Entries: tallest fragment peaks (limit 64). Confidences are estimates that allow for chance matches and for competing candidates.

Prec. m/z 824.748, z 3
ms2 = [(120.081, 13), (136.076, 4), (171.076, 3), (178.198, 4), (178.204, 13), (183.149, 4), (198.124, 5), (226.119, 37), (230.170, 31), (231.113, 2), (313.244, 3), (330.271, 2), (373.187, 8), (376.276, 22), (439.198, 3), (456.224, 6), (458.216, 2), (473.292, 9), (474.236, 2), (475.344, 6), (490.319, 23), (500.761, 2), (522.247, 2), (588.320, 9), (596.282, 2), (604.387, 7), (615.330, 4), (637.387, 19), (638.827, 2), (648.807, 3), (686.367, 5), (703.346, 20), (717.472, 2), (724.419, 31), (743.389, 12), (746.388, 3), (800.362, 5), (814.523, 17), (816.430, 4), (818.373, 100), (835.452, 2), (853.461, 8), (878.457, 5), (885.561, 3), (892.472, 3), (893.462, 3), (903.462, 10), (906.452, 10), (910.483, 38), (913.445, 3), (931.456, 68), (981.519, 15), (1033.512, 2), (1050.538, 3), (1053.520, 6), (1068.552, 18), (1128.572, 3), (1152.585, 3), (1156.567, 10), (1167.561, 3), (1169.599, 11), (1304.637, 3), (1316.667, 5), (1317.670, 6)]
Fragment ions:
- F immonium, 120.081
- int PQ-CO, 198.124
- int PQ, 226.119
- cleaved tag, 230.170
- int PQF, 373.187
- y1, 376.276
- b2, 473.292
- int PQFT, 474.236
- y2, 490.319
- b3, 588.320
- y3, 637.387
- b4, 703.346
- y4, 724.419
- b5-H2O, 800.362
- b5, 818.373
- y5-H2O, 835.452
- y5, 853.461
- y6-H2O, 892.472
- y6-NH3, 893.462
- a6, 903.462
- y6, 910.483
- b6-H2O, 913.445
- b6, 931.456
- y7, 981.519
- y8-H2O, 1050.538
- y8, 1068.552
- a8, 1128.572
- b8, 1156.567
- y9, 1169.599
- y10, 1316.667
- y10 isotope, 1317.670
Suggested sequence: DK[+229.1629]DDDLPQFTSAGESFNK[+229.1629]
Conf.: confident
Modifications: a TMT 6/10/11-plex tag on K2 and a TMT 6/10/11-plex tag on K18
Chemical formula: C102[13C]8H168N24[15N]2O38
Calculated mass: 2471.2222 Da
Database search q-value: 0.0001
Protein match: Cytosol aminopeptidase (Lap3, Q9CPY7)
Location: 44-61
Taxon: Mus musculus
Residues whose order the peaks leave open: D1-K2, P7-Q8

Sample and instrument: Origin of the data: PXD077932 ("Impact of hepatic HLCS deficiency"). The biological material was derived from Mus musculus. Sample details: run type: fraction series; material: liver; genotype: Hlcs floxed; time: 24 h fasted; tmt mix: eGFP-injected control and iCre-injected Hlcs liver knockout; fraction: 18. Protease for the digest: trypsin. The measurements used Orbitrap Fusion Lumos as the mass spectrometer and HCD for fragmentation.